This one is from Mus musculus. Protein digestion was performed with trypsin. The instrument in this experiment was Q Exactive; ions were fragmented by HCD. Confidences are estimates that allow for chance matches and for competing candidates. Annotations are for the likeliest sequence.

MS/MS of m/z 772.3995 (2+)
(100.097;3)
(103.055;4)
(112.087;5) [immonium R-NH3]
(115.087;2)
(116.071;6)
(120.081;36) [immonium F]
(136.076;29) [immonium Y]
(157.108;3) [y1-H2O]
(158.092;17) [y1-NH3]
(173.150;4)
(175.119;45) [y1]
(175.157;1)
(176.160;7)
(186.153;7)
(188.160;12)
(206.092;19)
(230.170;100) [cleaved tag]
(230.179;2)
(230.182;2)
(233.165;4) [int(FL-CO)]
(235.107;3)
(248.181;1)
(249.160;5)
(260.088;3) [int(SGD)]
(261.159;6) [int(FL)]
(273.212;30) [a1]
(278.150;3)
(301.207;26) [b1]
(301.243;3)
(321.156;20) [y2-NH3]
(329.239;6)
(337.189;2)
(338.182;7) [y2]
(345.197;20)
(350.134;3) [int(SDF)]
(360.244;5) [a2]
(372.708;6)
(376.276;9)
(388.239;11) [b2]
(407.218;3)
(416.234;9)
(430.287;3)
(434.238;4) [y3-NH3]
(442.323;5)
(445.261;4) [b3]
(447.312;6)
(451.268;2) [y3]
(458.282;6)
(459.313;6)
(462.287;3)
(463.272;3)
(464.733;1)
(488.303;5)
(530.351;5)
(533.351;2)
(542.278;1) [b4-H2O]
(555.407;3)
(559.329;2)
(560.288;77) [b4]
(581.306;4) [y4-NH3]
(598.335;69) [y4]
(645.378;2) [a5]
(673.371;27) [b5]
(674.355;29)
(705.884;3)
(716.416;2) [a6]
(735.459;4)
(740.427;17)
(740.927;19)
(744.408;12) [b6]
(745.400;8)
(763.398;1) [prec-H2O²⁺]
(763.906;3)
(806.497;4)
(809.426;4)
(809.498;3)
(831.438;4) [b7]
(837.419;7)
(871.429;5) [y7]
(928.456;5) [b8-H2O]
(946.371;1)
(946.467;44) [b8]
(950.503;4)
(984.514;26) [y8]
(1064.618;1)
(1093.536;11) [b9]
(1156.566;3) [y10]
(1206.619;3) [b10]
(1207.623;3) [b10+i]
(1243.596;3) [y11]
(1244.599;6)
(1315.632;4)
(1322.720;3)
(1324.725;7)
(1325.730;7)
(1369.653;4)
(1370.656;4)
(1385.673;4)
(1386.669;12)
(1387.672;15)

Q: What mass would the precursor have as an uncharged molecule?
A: 1542.784 Da [(m/z − 1.00728) × 2].

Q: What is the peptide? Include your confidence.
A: (tmt)-ASGDIASDFLYR
Reliability: 99%
Runners-up: n/a